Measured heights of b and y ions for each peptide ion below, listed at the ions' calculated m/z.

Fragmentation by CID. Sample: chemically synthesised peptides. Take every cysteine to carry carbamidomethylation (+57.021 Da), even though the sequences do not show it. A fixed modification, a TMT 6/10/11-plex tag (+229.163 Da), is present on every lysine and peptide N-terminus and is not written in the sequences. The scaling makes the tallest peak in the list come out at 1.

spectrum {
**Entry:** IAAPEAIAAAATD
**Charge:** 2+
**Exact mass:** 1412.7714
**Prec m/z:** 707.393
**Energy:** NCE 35
# Peak m/z	Relative intensity	ion
343.254	0.07	b1
377.167	0.05	y4
414.291	0.05	b2
448.204	0.12	y5
485.328	0.10	b3
519.241	1.00	y6
582.381	0.02	b4
632.325	0.26	y7
782.461	0.07	b6
895.545	0.14	b7
929.457	0.05	y10
966.582	0.10	b8
1037.619	0.12	b9
1071.532	0.02	y12
1108.656	0.10	b10
1179.693	0.02	b11
}

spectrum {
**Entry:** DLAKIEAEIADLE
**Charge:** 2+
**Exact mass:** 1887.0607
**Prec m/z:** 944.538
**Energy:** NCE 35
# Peak m/z	Relative intensity	ion
345.197	0.02	b1
564.855	0.07	b6^2+
600.374	0.06	b7^2+
664.895	0.30	b8^2+
721.437	0.20	b9^2+
756.956	0.18	b10^2+
760.372	0.01	y7
772.443	0.01	y12^2+
814.469	1.00	b11^2+
871.011	0.20	b12^2+
886.576	0.03	b4
889.415	0.01	y8
999.660	0.02	b5
1128.703	0.03	b6
1199.740	0.02	b7
1328.783	0.02	b8
1441.867	0.01	b9
1543.878	0.01	y12
}

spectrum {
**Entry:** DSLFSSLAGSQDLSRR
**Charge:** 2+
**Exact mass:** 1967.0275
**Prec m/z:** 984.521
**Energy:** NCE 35
# Peak m/z	Relative intensity	ion
345.197	0.03	b1
531.336	0.11	y4
545.313	0.01	b3
646.363	0.01	y5
692.382	0.03	b4
768.910	0.01	y14^2+
779.414	0.02	b5
812.426	1.00	y15^2+
861.454	0.03	y7
866.446	0.04	b6
897.465	0.10	b15^2+
918.475	0.04	y8
1050.567	0.04	b8
1102.596	0.01	y10
1107.588	0.02	b9
1189.628	0.01	y11
1194.620	0.02	b10
1276.660	0.01	y12
1322.679	0.01	b11
1437.706	0.24	b12
1550.790	0.01	b13
1623.845	0.02	y15
1793.923	0.11	b15
}

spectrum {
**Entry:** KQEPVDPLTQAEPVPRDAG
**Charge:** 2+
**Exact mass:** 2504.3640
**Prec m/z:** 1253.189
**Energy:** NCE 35
# Peak m/z	Relative intensity	ion
515.257	0.02	y5
570.786	0.02	y11^2+
587.428	0.05	b1
711.378	0.09	y7
715.487	0.05	b2
844.529	0.13	b3
911.458	0.02	y9
996.064	0.01	b14^2+
1039.517	0.01	y10
1040.651	0.04	b5
1122.641	0.02	b16^2+
1140.564	0.02	y11
1155.677	1.00	b6
1180.155	0.16	b17^2+
1215.673	0.03	b18^2+
1253.648	0.01	y12
1350.701	0.99	y13
1465.728	0.02	y14
1466.862	0.01	b9
1661.849	0.07	y16
1790.892	0.01	y17
1795.000	0.04	b12
1991.121	0.01	b14
}

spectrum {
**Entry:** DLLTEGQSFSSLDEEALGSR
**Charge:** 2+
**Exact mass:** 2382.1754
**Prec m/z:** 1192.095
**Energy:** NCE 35
# Peak m/z	Relative intensity	ion
345.197	0.18	b1
432.257	0.04	y4
458.281	0.35	b2
503.294	0.24	y5
571.365	0.48	b3
632.336	0.18	y6
672.413	0.25	b4
761.379	1.00	y7
763.360	0.06	y14^2+
801.456	0.47	b5
858.477	0.15	b6
876.406	0.26	y8
963.458	0.01	y18^2+
986.536	0.35	b7
989.490	0.11	y9
1020.000	0.01	y19^2+
1073.568	0.20	b8
1076.522	0.16	y10
1163.554	0.37	y11
1220.636	0.13	b9
1307.668	0.14	b10
1310.622	0.22	y12
1394.700	0.09	b11
1397.654	0.36	y13
1507.784	0.09	b12
1525.713	0.09	y14
1582.734	0.71	y15
1622.811	0.70	b13
1711.777	0.18	y16
1751.854	0.14	b14
1812.825	0.39	y17
1880.896	0.08	b15
1925.909	0.14	y18
1951.933	0.05	b16
}

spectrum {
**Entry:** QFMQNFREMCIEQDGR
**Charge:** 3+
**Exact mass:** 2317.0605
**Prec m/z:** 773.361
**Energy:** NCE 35
# Peak m/z	Relative intensity	ion
232.140	0.08	y2
358.229	0.04	b1
359.180	0.02	y6^2+
475.226	0.05	y4
504.716	0.01	y8^2+
505.297	0.04	b2
569.237	0.01	y9^2+
591.308	0.04	b7^2+
604.269	0.03	y5
636.338	0.06	b3
647.287	0.03	y10^2+
655.829	0.03	b8^2+
717.353	0.05	y6
720.822	0.05	y11^2+
721.350	0.06	b9^2+
801.365	0.11	b10^2+
841.872	0.02	y13^2+
857.907	0.05	b11^2+
877.383	0.05	y7
878.439	0.07	b5
907.393	0.04	y14^2+
922.428	0.20	b12^2+
980.927	0.06	y15^2+
986.457	0.09	b13^2+
1008.424	0.06	y8
1025.508	0.03	b6
1043.971	1.00	b14^2+
1072.482	0.09	b15^2+
1137.466	0.03	y9
1293.567	0.01	y10
}

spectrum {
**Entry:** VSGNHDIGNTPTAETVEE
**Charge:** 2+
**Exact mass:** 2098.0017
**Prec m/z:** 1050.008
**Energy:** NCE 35
# Peak m/z	Relative intensity	ion
329.239	0.02	b1
416.271	0.04	b2
473.292	0.01	b3
562.288	0.03	b9^2+
587.335	0.05	b4
606.262	0.01	y5
612.812	0.06	b10^2+
677.299	0.03	y6
711.862	0.10	b12^2+
724.394	0.13	b5
747.381	0.08	b13^2+
756.844	0.02	y14^2+
811.902	0.54	b14^2+
813.866	0.02	y15^2+
839.421	0.31	b6
842.376	0.18	y16^2+
862.426	0.29	b15^2+
875.399	0.27	y8
911.960	0.27	b16^2+
952.505	0.41	b7
976.447	1.00	y9
1009.526	0.18	b8
1123.569	0.23	b9
1147.511	0.06	y11
1224.617	0.35	b10
1260.595	0.08	y12
1321.670	0.01	b11
1375.622	0.02	y13
1422.718	0.05	b12
1493.755	0.05	b13
1512.681	0.03	y14
1622.797	0.04	b14
1626.724	0.02	y15
1683.746	0.01	y16
1770.778	0.03	y17
}

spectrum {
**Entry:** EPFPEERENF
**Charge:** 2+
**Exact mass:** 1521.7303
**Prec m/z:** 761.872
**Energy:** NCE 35
# Peak m/z	Relative intensity	ion
359.213	0.48	b1
456.266	0.04	b2
460.709	0.01	y7^2+
557.790	0.11	b7^2+
565.273	0.15	y4
582.770	0.02	y9^2+
603.334	0.28	b3
622.311	0.10	b8^2+
679.333	0.14	b9^2+
694.315	0.51	y5
700.387	0.02	b4
823.358	0.01	y6
829.429	0.48	b5
920.411	0.22	y7
958.472	0.15	b6
1067.479	0.03	y8
1164.532	1.00	y9
}

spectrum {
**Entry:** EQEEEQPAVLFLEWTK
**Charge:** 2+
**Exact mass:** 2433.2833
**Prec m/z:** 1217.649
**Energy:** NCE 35
# Peak m/z	Relative intensity	ion
359.213	0.03	b1
376.276	0.06	y1
477.323	0.11	y2
487.271	0.07	b2
616.314	0.19	b3
663.403	0.27	y3
716.924	0.07	y10^2+
745.357	0.28	b4
792.445	0.19	y4
874.399	0.44	b5
905.529	0.20	y5
974.517	0.14	y14^2+
1002.458	1.00	b6
1052.598	0.31	y6
1099.510	0.05	b7
1165.682	0.39	y7
1170.548	0.20	b8
1264.750	0.11	y8
1269.616	0.30	b9
1335.787	0.05	y9
1382.700	0.22	b10
1432.840	0.79	y10
1529.769	0.11	b11
1560.899	0.14	y11
1642.853	0.09	b12
1689.941	0.10	y12
1771.895	0.13	b13
1818.984	0.06	y13
1948.026	0.03	y14
1957.974	0.03	b14
}

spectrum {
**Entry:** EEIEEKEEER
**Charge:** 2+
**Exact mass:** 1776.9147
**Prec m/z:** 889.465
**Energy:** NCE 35
# Peak m/z	Relative intensity	ion
304.162	0.11	y2
359.213	0.08	b1
433.204	0.08	y3
460.256	0.08	y5^2+
488.255	0.18	b2
524.777	0.02	y6^2+
562.247	0.05	y4
589.299	0.02	y7^2+
601.339	0.08	b3
608.845	0.03	b6^2+
645.841	0.08	y8^2+
673.366	0.08	b7^2+
710.362	0.16	y9^2+
730.382	0.24	b4
737.888	0.11	b8^2+
802.409	0.32	b9^2+
859.425	1.00	b5
919.505	0.23	y5
1048.547	0.19	y6
1177.590	0.09	y7
1216.682	0.05	b6
1290.674	0.13	y8
1345.725	0.11	b7
1419.716	0.07	y9
1474.768	0.18	b8
1603.810	0.17	b9
}

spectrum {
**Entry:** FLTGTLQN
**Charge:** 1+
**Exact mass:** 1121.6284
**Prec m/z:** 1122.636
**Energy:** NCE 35
# Peak m/z	Relative intensity	ion
377.239	0.08	b1
490.323	0.14	b2
591.370	0.18	b3
633.320	0.02	y6
648.392	0.09	b4
746.404	0.04	y7
749.440	0.37	b5
862.524	0.50	b6
990.582	1.00	b7
}

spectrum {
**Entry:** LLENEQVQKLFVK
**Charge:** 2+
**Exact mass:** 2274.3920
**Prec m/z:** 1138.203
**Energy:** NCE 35
# Peak m/z	Relative intensity	ion
343.254	0.10	b1
376.276	0.40	y1
456.338	0.17	b2
475.344	0.24	y2
585.381	0.31	b3
610.910	0.01	y6^2+
622.413	0.50	y3
660.444	0.06	y7^2+
699.424	0.19	b4
724.474	0.15	y8^2+
735.497	0.35	y4
770.959	0.25	b9^2+
788.995	0.11	y9^2+
827.501	0.67	b10^2+
828.466	0.44	b5
846.016	0.43	y10^2+
901.035	1.00	b11^2+
910.538	0.15	y11^2+
950.569	0.54	b12^2+
956.525	0.56	b6
967.080	0.44	y12^2+
1055.593	0.43	b7
1092.755	0.46	y5
1183.652	0.35	b8
1220.813	0.44	y6
1319.881	0.31	y7
1447.940	0.30	y8
1540.910	0.41	b9
1576.983	0.13	y9
1653.994	0.44	b10
1691.026	0.31	y10
1801.062	0.35	b11
1820.068	0.12	y11
1900.131	0.45	b12
1933.152	0.11	y12
}

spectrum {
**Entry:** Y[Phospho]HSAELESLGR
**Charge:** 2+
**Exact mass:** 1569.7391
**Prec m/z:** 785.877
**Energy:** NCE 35
# Peak m/z	Relative intensity	ion
232.140	0.05	y2
337.695	0.02	y6^2+
345.224	0.13	y3
402.217	0.04	y7^2+
432.257	0.77	y4
437.735	0.01	y8^2+
449.189	0.22	b5^2+
473.200	0.57	b1
481.251	0.02	y9^2+
505.731	0.25	b6^2+
549.781	0.09	y10^2+
561.299	0.30	y5
570.252	0.23	b7^2+
610.259	0.28	b2
613.768	0.19	b8^2+
670.310	0.09	b9^2+
674.383	0.84	y6
697.291	0.20	b3
698.821	0.23	b10^2+
768.328	1.00	b4
803.426	0.21	y7
874.463	0.28	y8
897.371	0.73	b5
961.495	0.43	y9
1010.455	0.41	b6
1098.554	0.61	y10
1139.497	0.80	b7
1226.529	0.08	b8
1339.613	0.02	b9
1396.635	0.32	b10
}

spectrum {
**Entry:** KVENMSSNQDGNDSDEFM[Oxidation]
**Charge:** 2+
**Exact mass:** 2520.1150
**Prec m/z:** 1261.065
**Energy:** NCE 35
# Peak m/z	Relative intensity	ion
587.428	0.09	b1
644.223	0.02	y5
686.497	0.08	b2
738.898	0.07	b9^2+
796.411	0.32	b10^2+
815.539	0.15	b3
824.922	0.03	b11^2+
873.293	0.04	y7
881.943	0.08	b12^2+
929.582	0.12	b4
930.315	0.31	y8
939.457	0.81	b13^2+
982.973	0.10	b14^2+
1040.486	1.00	b15^2+
1045.342	0.03	y9
1060.623	0.16	b5
1105.008	0.60	b16^2+
1147.655	0.14	b6
1173.400	0.02	y10
1178.542	0.69	b17^2+
1234.687	0.10	b7
1348.729	0.12	b8
1374.475	0.02	y12
1461.507	0.02	y13
1476.788	0.12	b9
1591.815	0.60	b10
1592.547	0.32	y14
1648.837	0.03	b11
1706.590	0.02	y15
1762.879	0.04	b12
1877.906	0.05	b13
}